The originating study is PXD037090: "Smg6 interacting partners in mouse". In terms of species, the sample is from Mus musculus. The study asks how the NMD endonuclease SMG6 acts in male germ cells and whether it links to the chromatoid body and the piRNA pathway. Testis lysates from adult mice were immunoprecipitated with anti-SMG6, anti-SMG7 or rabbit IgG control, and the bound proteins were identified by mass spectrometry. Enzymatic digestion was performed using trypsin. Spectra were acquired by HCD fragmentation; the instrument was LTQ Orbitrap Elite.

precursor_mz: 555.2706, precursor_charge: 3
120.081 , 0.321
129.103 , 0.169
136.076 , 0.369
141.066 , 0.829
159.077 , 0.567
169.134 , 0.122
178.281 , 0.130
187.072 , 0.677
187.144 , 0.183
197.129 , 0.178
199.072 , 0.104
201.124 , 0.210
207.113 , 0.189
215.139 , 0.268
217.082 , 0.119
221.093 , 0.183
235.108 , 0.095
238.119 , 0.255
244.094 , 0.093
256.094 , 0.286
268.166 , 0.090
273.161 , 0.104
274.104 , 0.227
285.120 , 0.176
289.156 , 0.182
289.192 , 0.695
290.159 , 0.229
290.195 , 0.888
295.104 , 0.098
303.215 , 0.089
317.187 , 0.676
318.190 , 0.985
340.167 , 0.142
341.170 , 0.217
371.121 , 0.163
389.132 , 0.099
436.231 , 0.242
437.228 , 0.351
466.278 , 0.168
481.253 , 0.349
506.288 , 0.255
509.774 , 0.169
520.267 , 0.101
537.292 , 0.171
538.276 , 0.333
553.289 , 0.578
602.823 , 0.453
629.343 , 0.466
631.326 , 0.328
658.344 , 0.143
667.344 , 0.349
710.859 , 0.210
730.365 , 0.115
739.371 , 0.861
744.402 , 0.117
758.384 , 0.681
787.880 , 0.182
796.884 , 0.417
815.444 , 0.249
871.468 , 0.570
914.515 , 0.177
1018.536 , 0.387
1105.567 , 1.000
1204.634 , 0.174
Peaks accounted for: 303.215 y2 +RK, 466.278 y3 +Y, 629.343 y4 +Y, 758.384 y5 +E, 871.468 y6 +L, 1018.536 y7 +F, 509.774 y7++, 1105.567 y8 +S, 553.289 y8++, 1204.634 y9 +V, 602.823 y9++, 667.344 y10++ +E, 710.859 y11++ +S, 739.371 y12++ +G, 796.884 y13++ +D, 187.072 b2 +AD, 244.094 b3 +G, 129.103 y1-H2O, 658.344 y10-H2O++, 730.365 y12-H2O++, 787.880 y13-H2O++, 159.077 a2, 199.072 internal SE-H2O, 207.113 internal SF-CO, 217.082 internal SE, 235.108 internal SF, 256.094 internal GSE-H2O, 274.104 internal GSE, 389.132 internal DGSE, 120.081 imm F, 136.076 imm Y
Candidates:
* ADGSEVSFLEYYRK	confident
Modifications: none | Precursor mass error: +0.6 ppm | Explained intensity: 52% | Bond coverage: 12 of 13 | Organism: Mus musculus | Neutral mass: 1662.790 Da